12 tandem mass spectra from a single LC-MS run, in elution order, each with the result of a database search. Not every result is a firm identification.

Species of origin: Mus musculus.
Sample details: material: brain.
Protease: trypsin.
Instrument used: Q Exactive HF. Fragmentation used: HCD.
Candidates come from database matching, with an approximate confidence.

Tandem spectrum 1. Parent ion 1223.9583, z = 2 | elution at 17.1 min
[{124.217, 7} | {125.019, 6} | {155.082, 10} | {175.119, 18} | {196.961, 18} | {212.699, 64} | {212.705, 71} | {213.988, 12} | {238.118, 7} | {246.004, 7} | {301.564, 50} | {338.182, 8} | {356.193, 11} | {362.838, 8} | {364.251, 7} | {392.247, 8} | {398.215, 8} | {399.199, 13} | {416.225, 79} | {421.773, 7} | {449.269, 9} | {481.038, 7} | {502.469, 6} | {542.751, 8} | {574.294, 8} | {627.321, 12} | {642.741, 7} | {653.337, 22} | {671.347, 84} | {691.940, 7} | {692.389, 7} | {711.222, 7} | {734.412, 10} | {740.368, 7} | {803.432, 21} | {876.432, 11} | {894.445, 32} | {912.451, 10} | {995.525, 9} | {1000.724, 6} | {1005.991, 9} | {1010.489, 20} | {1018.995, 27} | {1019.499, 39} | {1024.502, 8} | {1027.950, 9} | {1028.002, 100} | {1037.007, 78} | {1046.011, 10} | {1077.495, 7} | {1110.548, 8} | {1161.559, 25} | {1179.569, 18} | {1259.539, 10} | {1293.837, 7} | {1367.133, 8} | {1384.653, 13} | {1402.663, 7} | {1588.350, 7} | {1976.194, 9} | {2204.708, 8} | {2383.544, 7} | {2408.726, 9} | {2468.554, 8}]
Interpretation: [TMTpro]-SGERS[Phospho]GYS[Phospho]S[Phospho]PGS[Phospho]PGTPGSR, very low, 25%; or [TMTpro]-SGERS[Phospho]GY[Phospho]SS[Phospho]PGS[Phospho]PGTPGSR, very low, 25%; or [TMTpro]-SGERS[Phospho]GY[Phospho]S[Phospho]S[Phospho]PGSPGTPGSR, very low, 20%; or [TMTpro]-SGERSGY[Phospho]S[Phospho]S[Phospho]PGS[Phospho]PGTPGSR, very low, 10%
Neutral mass: 2445.902 Da
Peaks accounted for (best match): 671.347 -> y7, 416.225 -> y4, 894.445 -> y10-H3PO4, 653.337 -> y7-H2O, 803.432 -> b5-H3PO4, 175.119 -> y1, 399.199 -> y4-NH3, 734.412 -> b4, 449.269 -> b2, 398.215 -> y4-H2O, 392.247 -> b1, 574.294 -> y6, 364.251 -> a1, 740.368 -> y8-H3PO4

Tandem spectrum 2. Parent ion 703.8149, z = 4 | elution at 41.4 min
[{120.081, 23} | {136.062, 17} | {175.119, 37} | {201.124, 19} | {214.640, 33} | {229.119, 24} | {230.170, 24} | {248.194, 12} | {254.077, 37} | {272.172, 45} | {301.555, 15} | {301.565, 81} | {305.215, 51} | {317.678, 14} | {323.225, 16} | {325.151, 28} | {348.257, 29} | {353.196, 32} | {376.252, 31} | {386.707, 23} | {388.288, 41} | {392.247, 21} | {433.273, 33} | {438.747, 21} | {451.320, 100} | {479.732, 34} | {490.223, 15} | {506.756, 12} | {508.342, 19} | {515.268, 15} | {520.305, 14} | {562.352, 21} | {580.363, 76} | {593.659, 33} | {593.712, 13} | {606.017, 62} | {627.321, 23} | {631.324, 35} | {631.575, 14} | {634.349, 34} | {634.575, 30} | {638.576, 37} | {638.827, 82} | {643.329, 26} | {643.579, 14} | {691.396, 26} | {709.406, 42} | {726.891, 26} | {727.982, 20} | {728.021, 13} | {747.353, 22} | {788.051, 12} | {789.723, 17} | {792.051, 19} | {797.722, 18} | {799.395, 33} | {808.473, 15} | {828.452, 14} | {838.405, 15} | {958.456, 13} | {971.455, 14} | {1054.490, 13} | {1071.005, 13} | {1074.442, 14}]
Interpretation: [TMTpro]-ASS[Phospho]TSRLSS[Phospho]TSFM[Oxidation]SEQSERPR as its M+1 isotope, very low, 10%; or [TMTpro]-ASS[Phospho]TSRLSSTS[Phospho]FM[Oxidation]SEQSERPR as its M+1 isotope, very low, 10%; or [TMTpro]-AS[Phospho]STSRLSS[Phospho]TSFM[Oxidation]SEQSERPR as its M+1 isotope, very low, 10%; or [TMTpro]-ASS[Phospho]TSRLS[Phospho]STSFM[Oxidation]SEQSERPR as its M+1 isotope, very low, 10%
Neutral mass: 2811.230 Da (M+1 peak)
Peaks accounted for (best match): 305.215 -> cleaved tag, 272.172 -> y2, 175.119 -> y1, 214.640 -> y3^2+, 376.252 -> b1, 348.257 -> a1, 386.707 -> y6^2+, 627.321 -> y5-NH3, 120.081 -> imm F, 438.747 -> b6-H3PO4^2+, 971.455 -> y8-NH3

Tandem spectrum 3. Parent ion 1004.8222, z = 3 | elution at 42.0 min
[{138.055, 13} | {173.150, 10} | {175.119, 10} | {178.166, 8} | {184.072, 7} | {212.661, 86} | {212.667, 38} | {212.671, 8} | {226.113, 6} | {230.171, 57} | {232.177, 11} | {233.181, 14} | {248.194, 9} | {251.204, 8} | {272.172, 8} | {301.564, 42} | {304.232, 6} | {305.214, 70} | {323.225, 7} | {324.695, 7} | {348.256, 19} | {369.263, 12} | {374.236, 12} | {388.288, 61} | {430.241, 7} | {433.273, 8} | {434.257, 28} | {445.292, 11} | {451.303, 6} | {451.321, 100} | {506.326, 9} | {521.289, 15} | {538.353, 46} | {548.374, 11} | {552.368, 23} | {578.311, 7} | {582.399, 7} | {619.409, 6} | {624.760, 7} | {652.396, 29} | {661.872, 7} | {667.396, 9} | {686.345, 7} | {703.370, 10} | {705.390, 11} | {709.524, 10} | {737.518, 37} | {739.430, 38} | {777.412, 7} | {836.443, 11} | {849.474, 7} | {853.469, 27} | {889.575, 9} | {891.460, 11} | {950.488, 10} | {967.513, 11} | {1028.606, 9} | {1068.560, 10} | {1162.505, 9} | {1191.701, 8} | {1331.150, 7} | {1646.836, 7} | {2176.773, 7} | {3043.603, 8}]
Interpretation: [TMTpro]-K[TMTpro]M[Oxidation]SGGS[Phospho]TMSSGGGNTNNSNSK[TMTpro] as its M+1 isotope, very low, 25%; or [TMTpro]-K[TMTpro]M[Oxidation]SGGST[Phospho]MSSGGGNTNNSNSK[TMTpro] as its M+1 isotope, very low, 20%; or [TMTpro]-K[TMTpro]M[Oxidation]SGGSTMS[Phospho]SGGGNTNNSNSK[TMTpro] as its M+1 isotope, very low, 20%; or [TMTpro]-K[TMTpro]M[Oxidation]SGGSTMSS[Phospho]GGGNTNNSNSK[TMTpro] as its M+1 isotope, very low, 15%
Neutral mass: 3011.445 Da (M+1 peak)
Peaks accounted for (best match): 451.321 -> y1, 305.214 -> cleaved tag, 538.353 -> y2, 739.430 -> y4, 737.518 -> b1, 652.396 -> y3, 853.469 -> y5, 369.263 -> b1^2+, 967.513 -> y6, 836.443 -> y5-NH3, 709.524 -> a1, 1068.560 -> y7, 950.488 -> y6-NH3, 1028.606 -> b4

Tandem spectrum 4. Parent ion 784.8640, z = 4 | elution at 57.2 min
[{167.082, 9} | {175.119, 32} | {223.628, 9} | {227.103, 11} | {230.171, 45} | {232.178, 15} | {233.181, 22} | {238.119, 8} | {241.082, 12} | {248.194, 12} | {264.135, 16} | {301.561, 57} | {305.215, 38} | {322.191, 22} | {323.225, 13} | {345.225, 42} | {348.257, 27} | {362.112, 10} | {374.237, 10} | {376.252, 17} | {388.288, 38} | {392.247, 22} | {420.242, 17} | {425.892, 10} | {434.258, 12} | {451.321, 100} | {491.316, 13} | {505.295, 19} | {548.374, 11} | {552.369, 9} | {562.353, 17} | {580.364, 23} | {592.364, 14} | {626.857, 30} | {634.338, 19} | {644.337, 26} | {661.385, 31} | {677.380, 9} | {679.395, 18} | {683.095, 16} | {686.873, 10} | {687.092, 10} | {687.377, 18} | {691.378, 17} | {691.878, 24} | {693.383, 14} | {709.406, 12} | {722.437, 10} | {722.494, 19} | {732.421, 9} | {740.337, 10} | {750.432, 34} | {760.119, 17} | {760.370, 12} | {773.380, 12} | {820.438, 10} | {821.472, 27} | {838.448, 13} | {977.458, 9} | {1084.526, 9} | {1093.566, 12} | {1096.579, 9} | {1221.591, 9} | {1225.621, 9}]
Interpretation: [TMTpro]-SVTSAAPPS[Phospho]PAT[Phospho]THQHSLEEPSN[Deamidated]GIR, high, 85%
Neutral mass: 3135.427 Da | Order taken from the database: P7-E19, P21-N23, G24-I25
Peaks accounted for: 345.225 -> y3, 305.215 -> cleaved tag, 750.432 -> b5, 175.119 -> y1, 661.385 -> b4-H2O, 821.472 -> b6, 644.337 -> y6, 392.247 -> b1, 679.395 -> b4, 592.364 -> b3, 491.316 -> b2, 760.370 -> parent-H3PO4^4+, 773.380 -> y7, 362.112 -> int PPS[Phospho], 722.437 -> a5, 1084.526 -> y10-H2O, 1221.591 -> y11-H2O, 732.421 -> b5-H2O

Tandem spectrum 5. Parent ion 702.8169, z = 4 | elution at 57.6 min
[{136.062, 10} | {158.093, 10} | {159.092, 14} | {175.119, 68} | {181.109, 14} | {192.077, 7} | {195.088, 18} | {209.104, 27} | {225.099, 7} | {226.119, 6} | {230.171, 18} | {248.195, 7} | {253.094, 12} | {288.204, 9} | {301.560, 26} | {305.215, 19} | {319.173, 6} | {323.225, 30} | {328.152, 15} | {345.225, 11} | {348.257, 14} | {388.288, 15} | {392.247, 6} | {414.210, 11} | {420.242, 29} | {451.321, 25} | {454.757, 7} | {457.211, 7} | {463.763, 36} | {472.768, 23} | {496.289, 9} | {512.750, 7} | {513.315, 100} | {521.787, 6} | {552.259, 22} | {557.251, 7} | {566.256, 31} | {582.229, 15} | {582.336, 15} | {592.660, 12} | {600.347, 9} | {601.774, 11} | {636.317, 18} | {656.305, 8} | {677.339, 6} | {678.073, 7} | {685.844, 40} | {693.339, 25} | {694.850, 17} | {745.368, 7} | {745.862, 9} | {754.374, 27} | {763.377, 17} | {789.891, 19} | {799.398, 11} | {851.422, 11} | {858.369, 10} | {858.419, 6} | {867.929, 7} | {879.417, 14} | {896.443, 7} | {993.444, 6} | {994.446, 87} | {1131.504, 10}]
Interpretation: [TMTpro]-DSEGWDHAHGGGTGDTSRS[Phospho]PAGLR as its M+1 isotope, low, 50%; or [TMTpro]-DSEGWDHAHGGGTGDTS[Phospho]RSPAGLR as its M+1 isotope, very low, 30%; or [TMTpro]-DSEGWDHAHGGGTGDT[Phospho]SRSPAGLR as its M+1 isotope, very low, 15%
Neutral mass: 2807.238 Da (M+1 peak)
Peaks accounted for (best match): 513.315 -> y5, 994.446 -> b6, 175.119 -> y1, 685.844 -> y15-H3PO4^2+, 463.763 -> y9-H3PO4^2+, 566.256 -> b7^2+, 420.242 -> b1, 754.374 -> y16-H3PO4^2+, 209.104 -> int HA, 693.339 -> b4, 305.215 -> cleaved tag, 789.891 -> y17-H3PO4^2+, 636.317 -> b3, 195.088 -> int HG, 582.336 -> y6-H3PO4, 181.109 -> int HA-CO, 879.417 -> b5, 159.092 -> imm W, 253.094 -> int DH, 345.225 -> y3, 601.774 -> b8^2+, 851.422 -> a5, 158.093 -> y1-NH3, 1131.504 -> b7, 496.289 -> y5-NH3, 288.204 -> y2, 557.251 -> b7-H2O^2+, 512.750 -> y9^2+, 225.099 -> int DH-CO, 678.073 -> parent-H3PO4^4+, 226.119 -> int PAG, 392.247 -> a1, 858.419 -> y18-H3PO4^2+

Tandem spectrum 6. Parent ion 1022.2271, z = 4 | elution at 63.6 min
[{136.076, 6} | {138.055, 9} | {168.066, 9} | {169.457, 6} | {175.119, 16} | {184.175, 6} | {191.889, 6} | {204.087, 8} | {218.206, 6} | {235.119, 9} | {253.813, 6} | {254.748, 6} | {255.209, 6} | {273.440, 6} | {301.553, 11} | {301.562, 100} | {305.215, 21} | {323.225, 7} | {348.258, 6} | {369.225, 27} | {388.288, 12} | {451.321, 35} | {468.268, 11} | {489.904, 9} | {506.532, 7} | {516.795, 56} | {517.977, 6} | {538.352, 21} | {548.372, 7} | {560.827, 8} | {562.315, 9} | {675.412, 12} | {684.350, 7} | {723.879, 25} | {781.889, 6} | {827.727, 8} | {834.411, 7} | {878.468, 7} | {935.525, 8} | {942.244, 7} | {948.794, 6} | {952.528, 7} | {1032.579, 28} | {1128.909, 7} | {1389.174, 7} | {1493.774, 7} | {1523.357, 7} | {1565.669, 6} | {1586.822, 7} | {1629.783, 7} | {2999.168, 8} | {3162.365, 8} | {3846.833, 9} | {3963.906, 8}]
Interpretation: [TMTpro]-EK[TMTpro]DTDSTGS[Phospho]PDRDGM[Oxidation]QPS[Phospho]PHEPPYHSK[TMTpro] as its M+2 isotope, very low, 20%; or [TMTpro]-EK[TMTpro]DTDS[Phospho]TGS[Phospho]PDRDGM[Oxidation]QPSPHEPPYHSK[TMTpro] as its M+2 isotope, very low, 5%; or [TMTpro]-EK[TMTpro]DTDS[Phospho]TGSPDRDGM[Oxidation]QPS[Phospho]PHEPPYHSK[TMTpro] as its M+2 isotope, very low, 5%; or [TMTpro]-EK[TMTpro]DT[Phospho]DSTGS[Phospho]PDRDGM[Oxidation]QPSPHEPPYHSK[TMTpro] as its M+2 isotope, very low, 5%
Neutral mass: 4084.879 Da (M+2 peak)
Peaks accounted for (best match): 516.795 -> y6^2+, 451.321 -> y1, 1032.579 -> y6, 538.352 -> y2, 305.215 -> cleaved tag, 675.412 -> y3, 468.268 -> y5^2+, 935.525 -> y5, 136.076 -> imm Y

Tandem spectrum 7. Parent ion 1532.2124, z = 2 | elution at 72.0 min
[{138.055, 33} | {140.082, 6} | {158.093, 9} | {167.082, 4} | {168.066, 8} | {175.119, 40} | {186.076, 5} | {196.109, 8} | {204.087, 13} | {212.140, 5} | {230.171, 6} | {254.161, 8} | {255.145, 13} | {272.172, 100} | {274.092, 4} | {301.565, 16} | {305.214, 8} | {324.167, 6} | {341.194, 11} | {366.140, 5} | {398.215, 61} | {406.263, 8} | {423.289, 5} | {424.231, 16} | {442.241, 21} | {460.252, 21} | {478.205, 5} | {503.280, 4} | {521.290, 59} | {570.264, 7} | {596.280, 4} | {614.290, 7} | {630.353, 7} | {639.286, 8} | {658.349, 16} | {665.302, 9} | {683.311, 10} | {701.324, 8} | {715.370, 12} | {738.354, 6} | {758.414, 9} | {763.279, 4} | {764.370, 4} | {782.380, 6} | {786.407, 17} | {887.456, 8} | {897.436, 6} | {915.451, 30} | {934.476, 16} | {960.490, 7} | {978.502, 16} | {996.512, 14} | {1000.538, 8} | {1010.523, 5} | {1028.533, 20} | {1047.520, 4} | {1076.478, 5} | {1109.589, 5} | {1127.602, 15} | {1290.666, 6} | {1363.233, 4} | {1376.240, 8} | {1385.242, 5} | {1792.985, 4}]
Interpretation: [TMTpro]-TDHGAEIVY[Phospho]K[TMTpro]S[Phospho]PVVSGDTS[Phospho]PR, low, 60%; or [TMTpro]-TDHGAEIVYK[TMTpro]S[Phospho]PVVS[Phospho]GDTS[Phospho]PR, low, 40%
Neutral mass: 3062.410 Da
Peaks accounted for (best match): 272.172 -> y2, 521.290 -> b2, 175.119 -> y1, 915.451 -> b6, 442.241 -> y4-H3PO4, 1028.533 -> b7, 786.407 -> b5, 658.349 -> b3, 1127.602 -> b8, 996.512 -> y10-H3PO4, 255.145 -> y2-NH3, 715.370 -> b4, 341.194 -> y3-H3PO4, 158.093 -> y1-NH3, 758.414 -> a5, 305.214 -> cleaved tag, 406.263 -> b1, 887.456 -> a6, 701.324 -> y7-H3PO4, 254.161 -> y2-H2O, 1000.538 -> a7, 630.353 -> a3, 614.290 -> y6-H3PO4, 897.436 -> b6-H2O, 1076.478 -> y10-H2O, 1010.523 -> b7-H2O, 1109.589 -> b8-H2O, 503.280 -> b2-H2O

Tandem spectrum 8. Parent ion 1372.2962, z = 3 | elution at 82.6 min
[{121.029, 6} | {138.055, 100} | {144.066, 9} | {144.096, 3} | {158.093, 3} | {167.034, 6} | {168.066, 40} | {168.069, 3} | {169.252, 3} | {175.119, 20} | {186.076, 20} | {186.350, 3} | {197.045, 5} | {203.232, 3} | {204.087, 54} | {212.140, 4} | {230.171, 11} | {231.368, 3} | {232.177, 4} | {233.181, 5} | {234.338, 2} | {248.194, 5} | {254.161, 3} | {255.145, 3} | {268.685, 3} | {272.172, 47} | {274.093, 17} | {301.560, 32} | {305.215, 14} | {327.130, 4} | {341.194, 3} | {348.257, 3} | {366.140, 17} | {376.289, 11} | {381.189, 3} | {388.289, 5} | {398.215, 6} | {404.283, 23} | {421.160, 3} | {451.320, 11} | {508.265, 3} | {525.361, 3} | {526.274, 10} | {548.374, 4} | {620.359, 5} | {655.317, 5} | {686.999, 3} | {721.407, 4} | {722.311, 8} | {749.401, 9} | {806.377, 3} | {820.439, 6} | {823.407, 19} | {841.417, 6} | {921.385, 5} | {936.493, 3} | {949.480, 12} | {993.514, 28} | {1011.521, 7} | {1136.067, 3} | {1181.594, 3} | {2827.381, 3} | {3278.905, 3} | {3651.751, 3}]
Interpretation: [TMTpro]-VSEEAESQQWDTSK[TMTpro]GDQVS[Phospho]QN[Deamidated]GLPAEQGS[Phospho]PR as its M+1 isotope, moderate, 65%; or [TMTpro]-VSEEAESQQWDTSK[TMTpro]GDQVS[Phospho]QNGLPAEQGS[Phospho]PR as its M+2 isotope, very low, 10%; or [TMTpro]-VSEEAES[Phospho]QQWDTSK[TMTpro]GDQVSQNGLPAEQGS[Phospho]PR as its M+2 isotope, very low, 5%
Neutral mass: 4113.867 Da (M+1 peak)
Peaks accounted for (best match): 272.172 -> y2, 993.514 -> y10-H3PO4, 404.283 -> b1, 175.119 -> y1, 823.407 -> y8-H3PO4, 305.215 -> cleaved tag, 949.480 -> b6, 376.289 -> a1, 526.274 -> y5-H3PO4, 749.401 -> b4, 398.215 -> y4-H3PO4, 820.439 -> b5, 655.317 -> y6-H3PO4, 921.385 -> y8, 620.359 -> b3, 721.407 -> a4, 936.493 -> y9-H3PO4, 254.161 -> y2-H2O, 255.145 -> y2-NH3, 1136.067 -> b15^2+, 421.160 -> y3-H2O, 341.194 -> y3-H3PO4, 158.093 -> y1-NH3

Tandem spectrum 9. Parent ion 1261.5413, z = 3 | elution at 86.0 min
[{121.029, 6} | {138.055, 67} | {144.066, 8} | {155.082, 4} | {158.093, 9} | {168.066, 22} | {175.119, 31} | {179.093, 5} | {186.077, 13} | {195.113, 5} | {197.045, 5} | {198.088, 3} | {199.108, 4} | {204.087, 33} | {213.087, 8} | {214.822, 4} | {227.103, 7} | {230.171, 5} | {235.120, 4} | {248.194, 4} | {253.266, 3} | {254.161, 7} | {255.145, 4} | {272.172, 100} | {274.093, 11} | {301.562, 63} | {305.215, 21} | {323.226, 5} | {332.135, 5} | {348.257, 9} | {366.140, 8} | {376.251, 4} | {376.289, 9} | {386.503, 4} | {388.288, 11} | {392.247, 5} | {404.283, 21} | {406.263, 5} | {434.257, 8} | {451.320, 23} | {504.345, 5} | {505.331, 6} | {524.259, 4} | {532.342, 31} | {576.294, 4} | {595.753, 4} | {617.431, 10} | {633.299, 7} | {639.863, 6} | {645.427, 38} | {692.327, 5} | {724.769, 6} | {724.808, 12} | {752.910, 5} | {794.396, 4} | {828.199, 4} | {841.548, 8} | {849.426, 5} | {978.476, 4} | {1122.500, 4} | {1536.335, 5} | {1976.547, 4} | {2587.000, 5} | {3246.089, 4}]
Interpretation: [TMTpro]-VQIPVS[Phospho]HPDPEPVSDNEDDS[Phospho]YDEEVHDPR as its M+2 isotope, low, 40%; or [TMTpro]-VQIPVS[Phospho]HPDPEPVS[Phospho]DNEDDSYDEEVHDPR as its M+2 isotope, very low, 25%; or [TMTpro]-VQIPVS[Phospho]HPDPEPVSDNEDDSY[Phospho]DEEVHDPR as its M+2 isotope, very low, 10%; or [TMTpro]-VQIPVSHPDPEPVSDNEDDS[Phospho]Y[Phospho]DEEVHDPR as its M+2 isotope, very low, 5%
Neutral mass: 3781.602 Da (M+2 peak)
Peaks accounted for (best match): 272.172 -> y2, 645.427 -> b3, 532.342 -> b2, 175.119 -> y1, 404.283 -> b1, 305.215 -> cleaved tag, 617.431 -> a3, 158.093 -> y1-NH3, 376.289 -> a1, 841.548 -> b5, 254.161 -> y2-H2O, 504.345 -> a2, 255.145 -> y2-NH3, 524.259 -> y4

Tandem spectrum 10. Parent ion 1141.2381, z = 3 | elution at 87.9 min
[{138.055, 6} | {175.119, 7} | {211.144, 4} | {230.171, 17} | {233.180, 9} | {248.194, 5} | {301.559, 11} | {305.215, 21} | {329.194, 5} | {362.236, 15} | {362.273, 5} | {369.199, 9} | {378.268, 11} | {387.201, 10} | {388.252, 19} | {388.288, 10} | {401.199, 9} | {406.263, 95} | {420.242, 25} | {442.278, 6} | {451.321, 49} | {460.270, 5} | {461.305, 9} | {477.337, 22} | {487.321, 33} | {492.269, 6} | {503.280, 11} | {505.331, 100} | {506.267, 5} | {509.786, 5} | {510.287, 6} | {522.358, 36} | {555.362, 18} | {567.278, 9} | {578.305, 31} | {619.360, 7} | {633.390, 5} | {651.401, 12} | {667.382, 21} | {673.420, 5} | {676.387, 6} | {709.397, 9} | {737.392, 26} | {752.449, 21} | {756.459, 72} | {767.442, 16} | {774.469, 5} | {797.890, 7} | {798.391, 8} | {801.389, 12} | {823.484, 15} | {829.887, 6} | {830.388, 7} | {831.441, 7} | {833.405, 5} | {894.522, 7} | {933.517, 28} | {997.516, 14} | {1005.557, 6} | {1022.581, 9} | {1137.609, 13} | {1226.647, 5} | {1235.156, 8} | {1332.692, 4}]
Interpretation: [TMTpro]-TVPATPPRT[Phospho]GSPLTVAT[Phospho]GN[Deamidated]DQAATEAK[TMTpro] as its M+1 isotope, low, 50%; or [TMTpro]-TVPATPPRTGS[Phospho]PLTVAT[Phospho]GNDQAATEAK[TMTpro] as its M+2 isotope, very low, 15%; or [TMTpro]-TVPATPPRTGS[Phospho]PLT[Phospho]VATGNDQAATEAK[TMTpro] as its M+2 isotope, very low, 15%
Neutral mass: 3420.692 Da (M+1 peak)
Peaks accounted for (best match): 505.331 -> b2, 406.263 -> b1, 756.459 -> b5-H2O, 451.321 -> y1, 522.358 -> y2, 487.321 -> b2-H2O, 477.337 -> a2, 305.215 -> cleaved tag, 752.449 -> y4, 823.484 -> y5, 1137.609 -> y8, 651.401 -> y3, 378.268 -> a1, 503.280 -> y7-NH3^2+, 1022.581 -> y7, 894.522 -> y6, 1005.557 -> y7-NH3, 676.387 -> b11-H3PO4^2+, 774.469 -> b5, 673.420 -> b4, 633.390 -> y3-H2O, 211.144 -> int PL

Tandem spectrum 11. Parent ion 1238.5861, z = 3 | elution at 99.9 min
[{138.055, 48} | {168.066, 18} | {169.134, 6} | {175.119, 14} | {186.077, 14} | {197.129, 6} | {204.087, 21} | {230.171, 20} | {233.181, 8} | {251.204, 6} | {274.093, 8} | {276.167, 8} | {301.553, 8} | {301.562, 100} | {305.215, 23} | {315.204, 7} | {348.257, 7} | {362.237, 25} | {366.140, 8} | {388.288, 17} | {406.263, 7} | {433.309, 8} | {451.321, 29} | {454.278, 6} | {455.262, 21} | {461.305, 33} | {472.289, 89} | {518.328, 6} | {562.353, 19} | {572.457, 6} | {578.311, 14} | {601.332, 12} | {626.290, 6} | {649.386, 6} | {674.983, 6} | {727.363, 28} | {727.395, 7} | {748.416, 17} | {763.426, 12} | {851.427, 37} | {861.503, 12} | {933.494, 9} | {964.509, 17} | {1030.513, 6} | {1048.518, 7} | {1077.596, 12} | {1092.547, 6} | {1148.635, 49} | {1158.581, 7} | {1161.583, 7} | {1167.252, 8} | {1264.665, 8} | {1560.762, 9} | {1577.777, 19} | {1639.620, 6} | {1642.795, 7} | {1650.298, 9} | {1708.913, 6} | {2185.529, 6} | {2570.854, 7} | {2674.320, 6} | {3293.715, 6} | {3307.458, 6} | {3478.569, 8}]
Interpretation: [TMTpro]-GVTSNT[Phospho]SDS[Phospho]ESSSK[TMTpro]GQEDAILSYEPVTR as its M+1 isotope, very low, 15%; or [TMTpro]-GVTSNTS[Phospho]DS[Phospho]ESSSK[TMTpro]GQEDAILSYEPVTR as its M+1 isotope, very low, 10%; or [TMTpro]-GVTSNT[Phospho]SDSES[Phospho]SSK[TMTpro]GQEDAILSYEPVTR as its M+1 isotope, very low, 10%; or [TMTpro]-GVTSNT[Phospho]SDSESS[Phospho]SK[TMTpro]GQEDAILSYEPVTR as its M+1 isotope, very low, 10%
Neutral mass: 3712.736 Da (M+1 peak)
Peaks accounted for (best match): 472.289 -> y4, 1148.635 -> y10, 851.427 -> y7, 461.305 -> b2, 362.237 -> b1, 305.215 -> cleaved tag, 455.262 -> y4-NH3, 562.353 -> b3, 1577.777 -> y14, 964.509 -> y8, 175.119 -> y1, 763.426 -> b5, 1077.596 -> y9, 601.332 -> y5, 1560.762 -> y14-NH3, 933.494 -> b7-H3PO4, 433.309 -> a2, 276.167 -> y2, 1048.518 -> b8-H3PO4, 649.386 -> b4, 197.129 -> int PV, 454.278 -> y4-H2O, 169.134 -> int PV-CO

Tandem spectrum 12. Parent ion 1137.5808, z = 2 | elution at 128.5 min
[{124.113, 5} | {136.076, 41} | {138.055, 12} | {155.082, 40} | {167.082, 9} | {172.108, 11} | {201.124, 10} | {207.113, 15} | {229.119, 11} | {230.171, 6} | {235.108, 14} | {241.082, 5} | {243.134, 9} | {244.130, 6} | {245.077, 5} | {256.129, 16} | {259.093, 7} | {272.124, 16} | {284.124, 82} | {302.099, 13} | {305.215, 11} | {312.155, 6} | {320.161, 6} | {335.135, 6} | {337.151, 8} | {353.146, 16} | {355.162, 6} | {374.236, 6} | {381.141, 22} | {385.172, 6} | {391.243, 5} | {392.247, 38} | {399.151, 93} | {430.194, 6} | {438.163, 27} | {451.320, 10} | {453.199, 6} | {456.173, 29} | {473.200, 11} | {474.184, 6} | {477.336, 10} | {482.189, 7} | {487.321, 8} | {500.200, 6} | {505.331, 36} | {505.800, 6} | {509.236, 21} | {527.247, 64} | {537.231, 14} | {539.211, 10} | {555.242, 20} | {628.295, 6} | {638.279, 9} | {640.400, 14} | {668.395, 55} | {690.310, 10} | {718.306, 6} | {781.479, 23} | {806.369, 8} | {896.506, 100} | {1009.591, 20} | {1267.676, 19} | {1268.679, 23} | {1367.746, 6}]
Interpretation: [TMTpro]-SLYLDLEEVTPGEDGVYA, low, 60%
Neutral mass: 2273.147 Da
Peaks accounted for: 896.506 -> b5, 399.151 -> int PGED, 284.124 -> int PGE, 668.395 -> b3, 136.076 -> imm Y, 392.247 -> b1, 505.331 -> b2, 456.173 -> int PGEDG, 781.479 -> b4, 1268.679 -> b8 M+1, 1009.591 -> b6, 555.242 -> int PGEDGV, 1267.676 -> b8, 256.129 -> int TPG, 272.124 -> int DGV, 640.400 -> a3, 235.108 -> y2-H2O, 302.099 -> int GED, 305.215 -> cleaved tag, 477.336 -> a2, 487.321 -> b2-H2O, 320.161 -> int GVY, 385.172 -> int TPGE